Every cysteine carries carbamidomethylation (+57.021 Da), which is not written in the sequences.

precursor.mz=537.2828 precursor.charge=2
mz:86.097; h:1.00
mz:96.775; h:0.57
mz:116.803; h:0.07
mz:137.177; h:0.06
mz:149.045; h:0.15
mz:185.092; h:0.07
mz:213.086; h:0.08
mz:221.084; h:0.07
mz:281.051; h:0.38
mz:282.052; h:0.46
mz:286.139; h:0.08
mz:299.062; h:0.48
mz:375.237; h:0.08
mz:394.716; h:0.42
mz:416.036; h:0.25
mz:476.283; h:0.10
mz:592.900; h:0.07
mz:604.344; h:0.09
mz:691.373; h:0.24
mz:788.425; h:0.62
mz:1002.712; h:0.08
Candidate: IGDPSQTISR [99%]
Molecular formula: C44H76N14O17; Mass error: -0.2 ppm; Bond coverage: 5 of 9; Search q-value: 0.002; Organism: Bacillus subtilis; Precursor neutral mass: 1072.551 Da
Annotated peaks:
mz:86.097; h:1.00; assignment:L/I immonium
mz:96.775; h:0.57; assignment:unassigned
mz:116.803; h:0.07; assignment:unassigned
mz:137.177; h:0.06; assignment:unassigned
mz:149.045; h:0.15; assignment:unassigned
mz:185.092; h:0.07; assignment:int(PS)
mz:213.086; h:0.08; assignment:int(DP)
mz:221.084; h:0.07; assignment:unassigned
mz:281.051; h:0.38; assignment:unassigned
mz:282.052; h:0.46; assignment:unassigned
mz:286.139; h:0.08; assignment:b3
mz:299.062; h:0.48; assignment:unassigned
mz:375.237; h:0.08; assignment:y3
mz:394.716; h:0.42; assignment:y7(2+)
mz:416.036; h:0.25; assignment:unassigned
mz:476.283; h:0.10; assignment:y4
mz:592.900; h:0.07; assignment:unassigned
mz:604.344; h:0.09; assignment:y5
mz:691.373; h:0.24; assignment:y6
mz:788.425; h:0.62; assignment:y7
mz:1002.712; h:0.08; assignment:unassigned

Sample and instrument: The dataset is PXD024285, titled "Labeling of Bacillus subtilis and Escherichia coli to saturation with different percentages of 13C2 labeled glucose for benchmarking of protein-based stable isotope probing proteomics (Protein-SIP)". The study covers Escherichia coli and Bacillus subtilis subsp. subtilis 6051-HGW. The sample: strain: ATCC 6051; material: cells; medium: Bacillus minimal medium with glucose; treatment: glucose-2-13C labeling; dose: 0% 13C2 glucose (natural abundance). Proteins were proteolysed with trypsin. Instrument used: Q Exactive Plus. Fragmentation used: HCD.